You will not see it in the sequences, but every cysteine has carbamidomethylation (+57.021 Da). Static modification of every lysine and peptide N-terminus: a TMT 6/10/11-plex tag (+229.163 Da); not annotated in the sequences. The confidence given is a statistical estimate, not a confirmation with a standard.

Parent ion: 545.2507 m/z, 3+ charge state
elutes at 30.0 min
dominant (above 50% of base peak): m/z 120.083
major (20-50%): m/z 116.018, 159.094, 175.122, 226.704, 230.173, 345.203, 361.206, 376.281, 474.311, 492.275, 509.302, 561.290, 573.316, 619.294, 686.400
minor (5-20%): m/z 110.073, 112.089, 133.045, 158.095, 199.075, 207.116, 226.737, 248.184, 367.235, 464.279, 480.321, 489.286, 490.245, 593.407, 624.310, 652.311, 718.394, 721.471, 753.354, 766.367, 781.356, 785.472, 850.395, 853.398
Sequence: DFCESFEEWR
Estimated probability: 0.99
Next best: none close
Chemical formula: C70[13C]4H101N16[15N]O23S
Monoisotopic mass: 1632.7081 Da
Error: +13.5 ppm
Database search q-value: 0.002
Observed mass: 1632.730 Da
Order not fixed by the main ion series: none
Peak labels:
  120.083 immonium F
  345.203 b1
  175.122 y1
  492.275 b2
  230.173 whole tag
  619.294 y4
  361.206 y2
  159.094 immonium W
  766.367 y5
  133.045 immonium C(cam)
  652.311 b3
  464.279 a2
  490.245 y3
  624.310 a3
  158.095 y1-NH3
  781.356 b4
  853.398 y6
  112.089 immonium R-NH3
  753.354 a4
Probably mixed in: DIDLVMTQAGVSR/3 at m/z 545.31, with y5 489.286, b3 573.316, b4 686.400, y7 718.394, b5 785.472

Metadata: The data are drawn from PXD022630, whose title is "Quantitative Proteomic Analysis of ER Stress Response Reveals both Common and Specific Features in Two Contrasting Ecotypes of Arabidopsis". Sample: Arabidopsis thaliana. Conditions of this sample: material: whole seedlings. Protease: trypsin. Spectra from Q Exactive, fragmentation method HCD.